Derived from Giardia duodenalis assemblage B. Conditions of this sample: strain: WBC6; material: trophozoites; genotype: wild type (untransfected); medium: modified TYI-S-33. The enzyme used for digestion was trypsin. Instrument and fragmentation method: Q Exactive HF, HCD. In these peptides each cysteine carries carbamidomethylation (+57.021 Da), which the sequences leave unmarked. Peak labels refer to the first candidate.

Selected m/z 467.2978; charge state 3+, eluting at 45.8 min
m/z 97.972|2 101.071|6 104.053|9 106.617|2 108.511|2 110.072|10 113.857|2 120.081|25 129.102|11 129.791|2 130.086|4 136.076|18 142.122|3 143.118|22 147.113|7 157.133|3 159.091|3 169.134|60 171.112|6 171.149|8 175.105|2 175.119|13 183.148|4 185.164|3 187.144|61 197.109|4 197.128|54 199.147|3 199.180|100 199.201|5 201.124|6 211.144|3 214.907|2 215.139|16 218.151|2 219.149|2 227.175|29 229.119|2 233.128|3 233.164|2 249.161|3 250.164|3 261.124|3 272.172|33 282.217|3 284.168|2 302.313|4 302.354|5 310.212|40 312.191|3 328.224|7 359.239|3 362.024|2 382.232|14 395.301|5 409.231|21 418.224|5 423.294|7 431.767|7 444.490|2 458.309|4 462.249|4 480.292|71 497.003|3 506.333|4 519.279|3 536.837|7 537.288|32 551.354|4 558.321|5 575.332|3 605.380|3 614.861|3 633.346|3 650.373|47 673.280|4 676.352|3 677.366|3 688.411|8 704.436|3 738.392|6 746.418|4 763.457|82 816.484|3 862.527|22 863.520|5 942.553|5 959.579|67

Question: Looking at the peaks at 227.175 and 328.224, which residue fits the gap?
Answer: Observed difference: 101.049. Matching residue: threonine (T). Residue mass: 101.048.

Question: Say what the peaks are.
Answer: 175.119 = y1 | 272.172 = y2 | 409.231 = y3 | 537.288 = y4 | 650.373 = y5 | 763.457 = y6 | 382.232 = y6^2+ | 862.527 = y7 | 431.767 = y7^2+ | 959.579 = y8 | 480.292 = y8^2+ | 536.837 = y9^2+ | 227.175 = b2 | 328.224 = b3 | 519.279 = y4-H2O | 633.346 = y5-NH3 | 942.553 = y8-NH3 | 310.212 = b3-H2O | 423.294 = b4-H2O | 199.180 = a2 | 169.134 = int(PV-CO) | 183.148 = int(LP-CO) | 187.144 = int(IT-CO) | 197.128 = int(PV) | 211.144 = int(LP) | 215.139 = int(IT) | 312.191 = int(TLP) | 551.354 = int(PVLLQ) | 688.411 = int(PVLLQH) | 101.071 = Imm-Q | 110.072 = Imm-H

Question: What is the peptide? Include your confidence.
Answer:
- IITLPVLLQHPR (0.99)

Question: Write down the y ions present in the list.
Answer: y1, y2, y3, y4, y5, y6, y7, y8 and y9.

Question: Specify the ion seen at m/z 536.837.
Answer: The ion y9^2+ gives the peak at m/z 536.837; it corresponds to the last 9 residues (LPVLLQHPR), charge 2+.

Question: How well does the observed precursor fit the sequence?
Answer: m/z calculated: 467.2976. Resulting error: +0.3 ppm.